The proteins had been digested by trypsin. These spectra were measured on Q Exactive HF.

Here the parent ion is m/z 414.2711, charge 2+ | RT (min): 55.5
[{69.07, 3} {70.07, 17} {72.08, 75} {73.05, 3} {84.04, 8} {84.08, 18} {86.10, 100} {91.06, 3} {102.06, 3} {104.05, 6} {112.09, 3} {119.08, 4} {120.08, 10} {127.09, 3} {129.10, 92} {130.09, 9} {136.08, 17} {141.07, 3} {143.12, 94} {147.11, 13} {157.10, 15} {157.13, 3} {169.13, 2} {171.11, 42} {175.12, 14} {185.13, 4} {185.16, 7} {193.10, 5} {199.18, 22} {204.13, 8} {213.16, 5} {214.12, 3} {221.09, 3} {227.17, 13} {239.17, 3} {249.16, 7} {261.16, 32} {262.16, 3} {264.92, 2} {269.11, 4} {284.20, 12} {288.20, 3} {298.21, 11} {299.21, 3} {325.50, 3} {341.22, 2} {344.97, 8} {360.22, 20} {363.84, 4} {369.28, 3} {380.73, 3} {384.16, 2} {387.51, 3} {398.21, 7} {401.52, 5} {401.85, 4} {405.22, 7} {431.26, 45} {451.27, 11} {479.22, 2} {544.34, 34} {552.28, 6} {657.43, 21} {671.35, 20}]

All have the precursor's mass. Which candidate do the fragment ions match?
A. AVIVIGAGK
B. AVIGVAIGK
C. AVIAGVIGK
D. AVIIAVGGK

D (AVIIAVGGK). The number of matched b and y ions is 6 for A, 7 for B, 6 for C and 9 for D.

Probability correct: 0.99
Ions assigned: 147.11 = y1 | 204.13 = y2 | 261.16 = y3 | 360.22 = y4 | 431.26 = y5 | 544.34 = y6 | 657.43 = y7 | 171.11 = b2 | 284.20 = b3 | 129.10 = y1-H2O | 130.09 = y1-NH3 | 143.12 = a2 | 157.10 = int. VG | 157.13 = int. IA-CO | 185.13 = int. IA | 185.16 = int. VI-CO | 199.18 = int. II-CO | 213.16 = int. VI | 214.12 = int. VGG | 227.17 = int. II | 298.21 = int. IIA | 341.22 = int. IAVG | 72.08 = imm(V) | 84.08 = imm(K-NH3) | 86.10 = imm(L/I)